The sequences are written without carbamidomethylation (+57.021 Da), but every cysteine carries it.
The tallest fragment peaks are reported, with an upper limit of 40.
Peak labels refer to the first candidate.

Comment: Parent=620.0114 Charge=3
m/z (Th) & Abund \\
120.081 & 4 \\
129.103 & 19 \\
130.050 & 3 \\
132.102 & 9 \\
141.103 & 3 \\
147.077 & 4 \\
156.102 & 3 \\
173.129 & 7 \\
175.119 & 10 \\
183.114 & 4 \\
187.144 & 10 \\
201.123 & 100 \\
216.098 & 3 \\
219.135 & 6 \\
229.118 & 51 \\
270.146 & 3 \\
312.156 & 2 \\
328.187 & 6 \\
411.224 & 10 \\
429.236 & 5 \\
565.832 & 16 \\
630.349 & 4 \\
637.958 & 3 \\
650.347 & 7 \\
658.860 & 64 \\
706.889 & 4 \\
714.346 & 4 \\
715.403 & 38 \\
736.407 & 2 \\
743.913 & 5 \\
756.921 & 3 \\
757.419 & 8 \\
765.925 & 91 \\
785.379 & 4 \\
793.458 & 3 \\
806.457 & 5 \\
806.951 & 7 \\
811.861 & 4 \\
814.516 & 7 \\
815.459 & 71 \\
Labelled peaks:
y1 175.119
y7 814.516
y9++ 565.832
y10++ 630.349
y11++ 658.860
y12++ 715.403
y13++ 765.925
y14++ 815.459
b2 229.118
b3 328.187
b4 429.236
y11-NH3++ 650.347
y12-NH3++ 706.889
y13-H2O++ 756.921
y13-NH3++ 757.419
y14-H2O++ 806.457
y14-NH3++ 806.951
b4-H2O 411.224
a2 201.123
Rank 1: DIVTIGECRPLSKTIR
Match probability: 99%
Competing matches: none
Elemental formula: C79H140N24O25S
Monoisotopic mass: 1857.0142 Da
Bond coverage: 8 of 15
Source protein: Small ribosomal subunit protein uS17 (LOC113499276, A0A7E5W4F0)
Organism: Trichoplusia ni
Observed mass: 1857.012 Da
Termini: one end was not made by the enzyme

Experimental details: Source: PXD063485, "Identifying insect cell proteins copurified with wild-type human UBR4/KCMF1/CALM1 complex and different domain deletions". Species of origin: Trichoplusia ni. Experimental condition: strain: High Five cells; material: purified recombinant human UBR4/KCMF1/CALM1 complex with copurified insect proteins; extract: HisTrap affinity and size-exclusion purification. Protease used: Asp-N. Instrument = Orbitrap Exploris 480; fragmentation = HCD.